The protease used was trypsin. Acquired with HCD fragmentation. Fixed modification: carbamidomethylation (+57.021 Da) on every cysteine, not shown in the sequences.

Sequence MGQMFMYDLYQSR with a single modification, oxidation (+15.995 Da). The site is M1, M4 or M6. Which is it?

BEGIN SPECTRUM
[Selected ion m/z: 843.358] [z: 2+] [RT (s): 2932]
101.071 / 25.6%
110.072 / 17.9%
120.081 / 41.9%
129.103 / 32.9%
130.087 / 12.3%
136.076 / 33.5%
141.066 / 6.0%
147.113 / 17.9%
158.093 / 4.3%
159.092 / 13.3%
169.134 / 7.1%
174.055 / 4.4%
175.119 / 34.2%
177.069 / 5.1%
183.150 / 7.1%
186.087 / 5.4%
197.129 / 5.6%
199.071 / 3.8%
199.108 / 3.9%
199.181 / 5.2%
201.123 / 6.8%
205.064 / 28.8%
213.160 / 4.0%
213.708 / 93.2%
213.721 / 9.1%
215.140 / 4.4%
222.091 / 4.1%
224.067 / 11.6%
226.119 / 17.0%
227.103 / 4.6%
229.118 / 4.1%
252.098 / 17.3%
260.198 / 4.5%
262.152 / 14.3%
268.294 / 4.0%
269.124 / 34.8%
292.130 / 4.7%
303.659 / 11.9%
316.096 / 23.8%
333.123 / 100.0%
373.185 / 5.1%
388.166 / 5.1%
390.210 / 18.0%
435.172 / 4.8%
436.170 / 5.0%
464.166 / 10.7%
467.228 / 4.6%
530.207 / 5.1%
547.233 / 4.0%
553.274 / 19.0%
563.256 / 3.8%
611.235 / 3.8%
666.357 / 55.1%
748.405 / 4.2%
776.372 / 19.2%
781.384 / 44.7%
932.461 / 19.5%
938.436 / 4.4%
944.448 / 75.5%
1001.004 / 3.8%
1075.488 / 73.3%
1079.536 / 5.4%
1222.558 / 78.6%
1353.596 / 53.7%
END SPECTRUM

The modification sits at M1, so the peptide is M[Oxidation]GQMFMYDLYQSR. Localization to M1 is in line with b2 at 205.064, b3 at 333.123 and y10 at 1353.596; localization to M4 is not. Evidence: b3 at 333.123, y8 at 1075.488 and y9 at 1222.558. Fits M1. Does not fit M6.

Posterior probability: 0.99
Ions assigned: 101.071 [Imm-Q] | 120.081 [Imm-F] | 136.076 [Imm-Y] | 141.066 [b2-CH4SO] | 158.093 [y1-NH3] | 175.119 [y1] | 177.069 [a2] | 186.087 [int(GQ)] | 201.123 [int(DL-CO)] | 205.064 [b2] | 229.118 [int(DL)] | 262.152 [y2] | 269.124 [b3-CH4SO] | 292.130 [int(YQ)] | 316.096 [b3-NH3] | 333.123 [b3] | 373.185 [y3-NH3] | 390.210 [y3] | 436.170 [a4] | 464.166 [b4] | 547.233 [b5-CH4SO] | 553.274 [y4] | 611.235 [b5] | 666.357 [y5] | 781.384 [y6] | 944.448 [y7] | 1075.488 [y8] | 1222.558 [y9] | 1353.596 [y10]